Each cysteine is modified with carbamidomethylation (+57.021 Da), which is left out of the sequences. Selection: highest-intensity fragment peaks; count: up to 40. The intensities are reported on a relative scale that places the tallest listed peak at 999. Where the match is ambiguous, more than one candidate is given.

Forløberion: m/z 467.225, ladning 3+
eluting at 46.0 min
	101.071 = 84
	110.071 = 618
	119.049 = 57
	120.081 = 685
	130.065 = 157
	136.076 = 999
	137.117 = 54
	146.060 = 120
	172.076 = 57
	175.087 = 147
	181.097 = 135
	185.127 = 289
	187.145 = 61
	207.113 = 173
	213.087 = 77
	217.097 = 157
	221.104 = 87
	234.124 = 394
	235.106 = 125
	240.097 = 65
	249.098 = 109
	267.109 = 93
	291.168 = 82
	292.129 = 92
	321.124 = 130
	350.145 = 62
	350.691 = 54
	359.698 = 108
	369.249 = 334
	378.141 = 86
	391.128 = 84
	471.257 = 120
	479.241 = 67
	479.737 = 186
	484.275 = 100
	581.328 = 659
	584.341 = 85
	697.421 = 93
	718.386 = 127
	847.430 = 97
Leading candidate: NFYQEHPDLAR[Label:13C(6)15N(4)]
Reliability: very strong, 99%
Modifications: a heavy SILAC label on R11 | Theoretical neutral mass: 1398.6556 Da | Explained intensity: 73% | Source protein: Probable ATP-dependent RNA helicase DDX5 (DDX5, P17844) | Protein's organism: Homo sapiens
Ion assignments: 185.13 [y(1)], 369.25 [y(3)], 484.28 [y(4)], 581.33 [y(5)], 291.17 [y(5)++], 718.39 [y(6)], 359.70 [y(6)++], 847.43 [y(7)], 350.69 [y(6)-H2O++], 479.24 [y(8)-H2O++], 479.74 [y(8)-NH3++], 234.12 [a(2)], 213.09 [internal PD], 249.10 [internal EH-H2O], 267.11 [internal EH], 292.13 [internal YQ], 350.15 [internal HPD], 101.07 [immonium Q], 110.07 [immonium H], 120.08 [immonium F], 136.08 [immonium Y]

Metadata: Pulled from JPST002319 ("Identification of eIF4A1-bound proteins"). This sample is of Homo sapiens origin. Proteins were digested with trypsin. The instrument was Q Exactive.